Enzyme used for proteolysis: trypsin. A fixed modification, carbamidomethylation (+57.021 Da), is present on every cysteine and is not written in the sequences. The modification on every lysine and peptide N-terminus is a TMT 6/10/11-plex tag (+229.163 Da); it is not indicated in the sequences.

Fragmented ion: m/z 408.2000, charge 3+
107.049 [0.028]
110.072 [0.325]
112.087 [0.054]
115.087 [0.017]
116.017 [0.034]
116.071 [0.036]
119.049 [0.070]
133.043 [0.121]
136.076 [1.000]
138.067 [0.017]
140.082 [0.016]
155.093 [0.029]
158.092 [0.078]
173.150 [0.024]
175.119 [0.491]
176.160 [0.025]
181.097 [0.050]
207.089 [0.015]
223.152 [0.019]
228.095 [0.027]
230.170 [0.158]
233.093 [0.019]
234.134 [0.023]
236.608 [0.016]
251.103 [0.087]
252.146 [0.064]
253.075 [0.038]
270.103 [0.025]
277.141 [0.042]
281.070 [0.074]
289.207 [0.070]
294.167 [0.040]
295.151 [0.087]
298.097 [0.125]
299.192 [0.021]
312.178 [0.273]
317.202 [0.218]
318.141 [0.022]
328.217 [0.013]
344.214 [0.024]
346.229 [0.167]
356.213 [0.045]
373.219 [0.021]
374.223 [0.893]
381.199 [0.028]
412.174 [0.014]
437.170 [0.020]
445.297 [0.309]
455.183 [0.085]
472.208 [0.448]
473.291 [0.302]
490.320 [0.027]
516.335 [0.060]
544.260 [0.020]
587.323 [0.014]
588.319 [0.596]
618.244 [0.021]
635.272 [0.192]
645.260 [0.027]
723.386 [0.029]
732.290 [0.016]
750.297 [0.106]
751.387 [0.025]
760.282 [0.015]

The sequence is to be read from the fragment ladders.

From precursor m/z 408.2000 and charge 3+, the neutral mass comes to 1221.578 Da.

Beginning at water plus a proton (19.018), read the y ions from the C-terminus:
y1 175.119: +156.101 = R
y2 312.178: +137.059 = H
y3 472.208: +160.030 = C(+57.02)
y4 635.272: +163.064 = Y
y5 750.297: +115.025 = D
Remaining mass between the last y ion and MH+: 472.29 = a mass that would fit R + S, after taking off the terminal +229.16

For the b series, read from the N-terminus and start from a proton (1.007):
b1 317.202: +316.195 = S with the terminal +229.16
b2 374.223: +57.021 = G
b3 473.291: +99.068 = V
b4 588.319: +115.028 = D
b5 751.387: +163.068 = Y
How far from the last b ion to MH+ minus water? 453.19 = a gap that this step does not resolve

The matching peptide is SGVDYCHR; 1221.576 Da is its calculated mass.

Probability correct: 0.99
What each peak is: 175.119 is y1, 312.178 is y2, 472.208 is y3, 236.608 is y3^2+, 635.272 is y4, 318.141 is y4^2+, 750.297 is y5, 317.202 is b1, 374.223 is b2, 473.291 is b3, 588.319 is b4, 751.387 is b5, 158.092 is y1-NH3, 294.167 is y2-H2O, 295.151 is y2-NH3, 455.183 is y3-NH3, 228.095 is y3-NH3^2+, 618.244 is y4-NH3, 732.290 is y5-H2O, 356.213 is b2-H2O, 289.207 is a1, 346.229 is a2, 445.297 is a3, 723.386 is a5, 270.103 is internal-CH-CO, 298.097 is internal-CH, 110.072 is imm H, 112.087 is imm R-NH3, 133.043 is imm C(cam), 136.076 is imm Y, 230.170 is cleaved tag